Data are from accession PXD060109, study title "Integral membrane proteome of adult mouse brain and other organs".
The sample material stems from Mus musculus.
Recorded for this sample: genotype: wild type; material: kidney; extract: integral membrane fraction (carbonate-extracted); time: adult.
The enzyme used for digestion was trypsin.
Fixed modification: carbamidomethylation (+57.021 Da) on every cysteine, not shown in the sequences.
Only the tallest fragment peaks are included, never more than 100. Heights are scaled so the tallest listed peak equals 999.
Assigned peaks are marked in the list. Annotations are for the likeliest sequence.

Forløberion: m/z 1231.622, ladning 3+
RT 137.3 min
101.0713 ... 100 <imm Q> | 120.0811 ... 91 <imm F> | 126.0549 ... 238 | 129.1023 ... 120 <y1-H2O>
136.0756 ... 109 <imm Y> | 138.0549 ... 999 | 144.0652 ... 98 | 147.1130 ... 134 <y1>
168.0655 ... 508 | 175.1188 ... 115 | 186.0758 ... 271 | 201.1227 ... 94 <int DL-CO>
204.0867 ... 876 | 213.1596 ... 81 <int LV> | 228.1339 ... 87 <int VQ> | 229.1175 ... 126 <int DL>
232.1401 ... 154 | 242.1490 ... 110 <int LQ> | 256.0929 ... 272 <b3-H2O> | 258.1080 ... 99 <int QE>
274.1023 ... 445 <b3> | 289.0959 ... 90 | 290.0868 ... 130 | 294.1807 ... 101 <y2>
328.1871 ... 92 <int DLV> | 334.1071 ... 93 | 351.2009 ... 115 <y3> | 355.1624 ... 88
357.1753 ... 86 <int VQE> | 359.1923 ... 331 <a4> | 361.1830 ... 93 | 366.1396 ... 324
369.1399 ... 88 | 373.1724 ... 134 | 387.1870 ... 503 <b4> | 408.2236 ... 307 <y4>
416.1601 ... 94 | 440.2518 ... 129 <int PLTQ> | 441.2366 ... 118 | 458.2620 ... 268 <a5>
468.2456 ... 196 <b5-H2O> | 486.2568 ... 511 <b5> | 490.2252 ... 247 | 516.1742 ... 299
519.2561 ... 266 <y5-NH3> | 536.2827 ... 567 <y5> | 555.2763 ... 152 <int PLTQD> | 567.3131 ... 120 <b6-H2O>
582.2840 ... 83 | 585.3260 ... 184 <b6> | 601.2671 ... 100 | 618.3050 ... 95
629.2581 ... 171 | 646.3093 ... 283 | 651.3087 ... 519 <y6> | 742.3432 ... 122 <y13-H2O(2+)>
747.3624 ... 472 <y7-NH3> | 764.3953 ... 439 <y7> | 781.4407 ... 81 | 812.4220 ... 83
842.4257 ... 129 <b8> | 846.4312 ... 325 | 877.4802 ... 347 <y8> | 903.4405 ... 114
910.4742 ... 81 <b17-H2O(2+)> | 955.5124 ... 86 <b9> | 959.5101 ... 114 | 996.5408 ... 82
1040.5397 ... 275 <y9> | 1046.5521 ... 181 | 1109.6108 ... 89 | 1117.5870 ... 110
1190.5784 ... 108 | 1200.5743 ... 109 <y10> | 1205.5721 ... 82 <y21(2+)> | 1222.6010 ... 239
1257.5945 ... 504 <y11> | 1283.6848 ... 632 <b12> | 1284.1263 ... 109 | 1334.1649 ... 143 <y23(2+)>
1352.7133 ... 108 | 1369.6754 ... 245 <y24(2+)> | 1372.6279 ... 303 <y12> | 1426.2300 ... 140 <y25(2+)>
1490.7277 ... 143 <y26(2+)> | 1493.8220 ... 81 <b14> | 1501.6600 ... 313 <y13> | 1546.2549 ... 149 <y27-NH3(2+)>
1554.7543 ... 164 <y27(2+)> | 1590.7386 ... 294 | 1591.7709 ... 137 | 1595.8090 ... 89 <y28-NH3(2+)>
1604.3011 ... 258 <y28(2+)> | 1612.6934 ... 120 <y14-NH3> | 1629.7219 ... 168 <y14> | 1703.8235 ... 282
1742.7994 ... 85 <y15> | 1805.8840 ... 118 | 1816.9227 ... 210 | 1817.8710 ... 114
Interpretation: GTDLVVQELATRPLTQDLLQEDGCYLLDQGGFK (confidence 0.99)
Elemental formula: C161H258N42O55S
Theoretical neutral mass: 3691.8403 Da
Intensity explained: 58%
Bond coverage: 25 of 32
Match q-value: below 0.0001
From protein: Villin-like protein (Vill, Q91YD6)
Observed mass: 3691.844 Da
Order taken from the database: G1-D3, T11-R12, P13-L14, T15-L18